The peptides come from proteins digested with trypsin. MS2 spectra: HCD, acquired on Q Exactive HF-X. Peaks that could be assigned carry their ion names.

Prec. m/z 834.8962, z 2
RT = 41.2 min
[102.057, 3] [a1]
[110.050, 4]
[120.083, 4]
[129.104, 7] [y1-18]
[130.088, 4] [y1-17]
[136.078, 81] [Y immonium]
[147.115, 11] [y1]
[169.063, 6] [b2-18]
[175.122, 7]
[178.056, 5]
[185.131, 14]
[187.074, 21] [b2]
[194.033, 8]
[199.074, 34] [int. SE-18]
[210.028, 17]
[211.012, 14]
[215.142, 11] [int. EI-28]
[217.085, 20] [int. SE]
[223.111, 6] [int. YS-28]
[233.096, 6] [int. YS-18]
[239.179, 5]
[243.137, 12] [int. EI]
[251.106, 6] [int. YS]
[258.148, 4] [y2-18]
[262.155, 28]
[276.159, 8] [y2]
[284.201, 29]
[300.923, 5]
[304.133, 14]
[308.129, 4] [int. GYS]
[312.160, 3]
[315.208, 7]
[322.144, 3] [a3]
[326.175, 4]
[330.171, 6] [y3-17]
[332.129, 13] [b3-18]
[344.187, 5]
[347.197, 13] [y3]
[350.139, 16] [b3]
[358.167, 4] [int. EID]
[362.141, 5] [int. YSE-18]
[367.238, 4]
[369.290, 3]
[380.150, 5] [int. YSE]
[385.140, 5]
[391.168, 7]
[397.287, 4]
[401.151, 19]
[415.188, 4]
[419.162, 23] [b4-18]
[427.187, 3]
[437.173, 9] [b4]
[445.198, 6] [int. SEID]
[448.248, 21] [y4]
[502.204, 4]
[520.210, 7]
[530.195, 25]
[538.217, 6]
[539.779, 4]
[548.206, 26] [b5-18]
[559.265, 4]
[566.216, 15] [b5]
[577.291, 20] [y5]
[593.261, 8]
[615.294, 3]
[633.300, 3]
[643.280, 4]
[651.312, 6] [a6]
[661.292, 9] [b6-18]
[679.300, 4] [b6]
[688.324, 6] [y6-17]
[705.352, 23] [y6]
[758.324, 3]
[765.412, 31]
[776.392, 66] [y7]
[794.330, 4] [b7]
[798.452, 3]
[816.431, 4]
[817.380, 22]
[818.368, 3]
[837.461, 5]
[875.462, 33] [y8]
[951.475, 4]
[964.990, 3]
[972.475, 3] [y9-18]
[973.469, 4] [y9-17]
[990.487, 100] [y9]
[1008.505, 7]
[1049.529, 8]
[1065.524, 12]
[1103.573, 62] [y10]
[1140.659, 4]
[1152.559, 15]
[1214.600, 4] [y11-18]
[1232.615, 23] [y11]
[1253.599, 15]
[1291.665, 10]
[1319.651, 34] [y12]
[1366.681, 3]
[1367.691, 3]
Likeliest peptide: EGYSEIDVAQETAEK (prob. 99%)
PTMs: none; Chemical formula: C70H109N17O30; Monoisotopic mass: 1667.7526 Da; Explained intensity: 64%; Bonds covered: 13 of 14; Protein match: asparagine synthase (glutamine-hydrolyzing) (asnB, A0A1D2LRT6); Organism: Brochothrix thermosphacta; Residues the ladder does not order: E1-G2